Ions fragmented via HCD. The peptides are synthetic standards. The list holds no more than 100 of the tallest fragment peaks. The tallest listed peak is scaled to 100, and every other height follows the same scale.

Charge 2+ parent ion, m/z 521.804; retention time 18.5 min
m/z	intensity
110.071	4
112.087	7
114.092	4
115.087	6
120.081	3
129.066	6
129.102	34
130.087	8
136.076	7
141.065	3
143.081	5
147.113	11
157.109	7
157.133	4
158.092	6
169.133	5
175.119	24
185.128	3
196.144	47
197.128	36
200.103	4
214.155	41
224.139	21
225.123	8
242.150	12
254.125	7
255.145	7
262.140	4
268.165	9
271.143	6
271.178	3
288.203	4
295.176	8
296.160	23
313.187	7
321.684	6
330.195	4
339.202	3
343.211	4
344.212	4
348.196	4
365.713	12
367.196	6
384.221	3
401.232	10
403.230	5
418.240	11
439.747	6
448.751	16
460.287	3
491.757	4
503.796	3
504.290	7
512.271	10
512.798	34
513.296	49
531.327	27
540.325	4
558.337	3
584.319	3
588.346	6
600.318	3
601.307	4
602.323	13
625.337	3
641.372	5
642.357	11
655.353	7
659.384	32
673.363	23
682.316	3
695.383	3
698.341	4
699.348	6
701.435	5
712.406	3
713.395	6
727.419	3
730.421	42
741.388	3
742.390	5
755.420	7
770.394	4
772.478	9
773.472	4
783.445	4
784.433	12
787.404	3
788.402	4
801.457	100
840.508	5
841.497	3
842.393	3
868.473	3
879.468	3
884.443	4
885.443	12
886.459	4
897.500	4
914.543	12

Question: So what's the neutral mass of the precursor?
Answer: Using (m/z − 1.00728) × 2, the mass is 1041.593 Da.

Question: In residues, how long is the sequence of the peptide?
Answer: It has 9 residues.

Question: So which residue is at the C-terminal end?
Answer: Residue: lysine (K).

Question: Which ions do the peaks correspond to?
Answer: 147.11 y1 +K, 262.14 y2 +D, 418.24 y3 +R, 531.33 y4 +L, 659.38 y5 +Q, 330.20 y5^2+, 730.42 y6 +A, 365.71 y6^2+, 801.46 y7 +A, 401.23 y7^2+, 914.54 y8 +L, 242.15 b2 +QL, 313.19 b3 +A, 384.22 b4 +A, 448.75 b8^2+, 129.10 y1-18, 130.09 y1-17, 641.37 y5-18, 642.36 y5-17, 321.68 y5-17^2+, 712.41 y6-18, 713.40 y6-17, 783.45 y7-18, 784.43 y7-17, 224.14 b2-18, 225.12 b2-17, 295.18 b3-18, 296.16 b3-17, 367.20 b4-17, 879.47 b8-17, 439.75 b8-18^2+, 214.16 a2, 512.80 precursor-18^2+, 513.30 precursor-17^2+, 115.09 internal AA-28, 143.08 internal AA, 157.13 internal LA-28, 185.13 internal LA, 200.10 internal AQ, 112.09 Imm-R-17

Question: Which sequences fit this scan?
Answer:
#1 QLAAQLRDK - 99%
Further peaks fit a co-eluting peptide: NRAIQTALR/2 at m/z 521.81, with 175.12 y1, 288.20 y2, 460.29 y4, 588.35 y5, 701.44 y6, 755.42 b7